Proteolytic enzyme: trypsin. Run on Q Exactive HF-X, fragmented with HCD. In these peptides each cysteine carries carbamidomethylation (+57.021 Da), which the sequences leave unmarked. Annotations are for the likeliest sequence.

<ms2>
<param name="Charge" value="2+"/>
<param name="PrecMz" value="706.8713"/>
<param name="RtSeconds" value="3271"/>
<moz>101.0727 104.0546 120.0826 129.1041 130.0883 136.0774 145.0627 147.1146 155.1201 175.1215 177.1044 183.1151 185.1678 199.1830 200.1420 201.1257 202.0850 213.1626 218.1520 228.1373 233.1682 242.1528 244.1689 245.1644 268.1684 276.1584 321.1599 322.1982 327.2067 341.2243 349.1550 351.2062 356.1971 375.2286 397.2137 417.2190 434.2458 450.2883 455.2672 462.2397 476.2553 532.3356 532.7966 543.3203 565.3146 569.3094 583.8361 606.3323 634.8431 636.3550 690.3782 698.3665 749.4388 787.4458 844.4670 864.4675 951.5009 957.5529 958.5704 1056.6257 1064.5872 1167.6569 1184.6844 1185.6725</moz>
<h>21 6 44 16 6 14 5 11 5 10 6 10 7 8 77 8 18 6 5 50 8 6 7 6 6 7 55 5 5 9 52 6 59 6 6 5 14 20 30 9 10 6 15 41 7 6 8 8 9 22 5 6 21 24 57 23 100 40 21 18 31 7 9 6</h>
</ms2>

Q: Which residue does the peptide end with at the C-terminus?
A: Arginine, written R.

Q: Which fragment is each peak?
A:
175.1215: y1
450.2883: y3
565.3146: y4
636.3550: y5
749.4388: y6
864.4675: y7
951.5009: y8
476.2553: y8^2
1064.5872: y9
532.7966: y9^2
606.3323: y10^2
634.8431: y11^2
145.0627: b2
202.0850: b3
349.1550: b4
462.2397: b5
321.1599: a4
434.2458: a5
120.0826: imm F

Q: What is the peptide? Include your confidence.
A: SGGFISDIADKFR (very high)

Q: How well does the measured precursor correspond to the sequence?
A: The expected m/z is 706.8621, making the error +13.1 ppm.

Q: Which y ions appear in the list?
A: y1, y3, y4, y5, y6, y7, y8, y9, y10 and y11.

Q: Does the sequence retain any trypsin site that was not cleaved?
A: 1, located after K11.